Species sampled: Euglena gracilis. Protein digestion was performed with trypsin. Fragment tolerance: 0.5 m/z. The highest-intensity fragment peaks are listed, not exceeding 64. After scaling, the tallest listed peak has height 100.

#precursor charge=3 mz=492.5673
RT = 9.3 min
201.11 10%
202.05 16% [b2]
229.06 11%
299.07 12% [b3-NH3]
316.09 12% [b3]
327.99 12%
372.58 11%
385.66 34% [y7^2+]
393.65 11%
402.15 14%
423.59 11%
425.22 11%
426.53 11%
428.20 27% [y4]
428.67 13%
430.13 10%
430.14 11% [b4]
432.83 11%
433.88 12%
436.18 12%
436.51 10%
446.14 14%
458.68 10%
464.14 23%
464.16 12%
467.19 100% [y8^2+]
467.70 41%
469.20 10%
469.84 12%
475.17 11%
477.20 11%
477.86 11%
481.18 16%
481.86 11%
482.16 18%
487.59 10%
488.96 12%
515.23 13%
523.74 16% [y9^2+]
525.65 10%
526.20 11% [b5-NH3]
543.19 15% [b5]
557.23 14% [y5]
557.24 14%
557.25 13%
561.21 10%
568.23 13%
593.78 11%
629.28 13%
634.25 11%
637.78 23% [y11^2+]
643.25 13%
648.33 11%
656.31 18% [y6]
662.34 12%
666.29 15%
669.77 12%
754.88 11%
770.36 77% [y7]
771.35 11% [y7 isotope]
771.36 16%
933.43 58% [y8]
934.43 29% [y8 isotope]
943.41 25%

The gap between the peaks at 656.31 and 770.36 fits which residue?
The observed gap, 114.05, agrees with the residue mass of asparagine (N), 114.04.

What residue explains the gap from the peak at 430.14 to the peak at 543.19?
Observed difference: 113.05. Matching residue: leucine or isoleucine (L/I). Residue mass: 113.08.

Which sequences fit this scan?
SNNNIYNVEHSGK - confident, 99%

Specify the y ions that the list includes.
y4, y5, y6, y7, y8, y9 and y11.

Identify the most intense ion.
m/z 467.19: y8^2+, the last 8 residues (YNVEHSGK), charge 2+.

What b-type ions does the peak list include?
b2, b3, b4 and b5.